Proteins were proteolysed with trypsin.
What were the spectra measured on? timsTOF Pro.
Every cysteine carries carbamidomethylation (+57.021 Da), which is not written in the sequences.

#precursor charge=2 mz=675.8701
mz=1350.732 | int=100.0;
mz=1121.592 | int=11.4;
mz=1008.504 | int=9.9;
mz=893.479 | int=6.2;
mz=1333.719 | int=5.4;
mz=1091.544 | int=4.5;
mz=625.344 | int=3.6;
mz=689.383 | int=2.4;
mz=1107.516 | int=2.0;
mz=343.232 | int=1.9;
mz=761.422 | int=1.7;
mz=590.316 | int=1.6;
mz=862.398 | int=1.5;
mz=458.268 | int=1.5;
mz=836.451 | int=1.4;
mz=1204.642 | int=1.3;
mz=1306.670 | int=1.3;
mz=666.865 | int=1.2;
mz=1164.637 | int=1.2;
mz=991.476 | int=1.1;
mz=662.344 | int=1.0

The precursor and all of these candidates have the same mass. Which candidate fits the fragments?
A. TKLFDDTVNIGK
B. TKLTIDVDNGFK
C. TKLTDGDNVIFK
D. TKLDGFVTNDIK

D (TKLDGFVTNDIK).

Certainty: 99%
Fragment annotation:
  590.32 y5
  689.38 y6
  836.45 y7
  893.48 y8
  1008.50 y9
  1121.59 y10
  625.34 y11++
  343.23 b3
  458.27 b4
  662.34 b6
  761.42 b7
  1091.54 b10
  1204.64 b11
  991.48 y9-NH3
  666.87 prec-H2O++
  1350.73 prec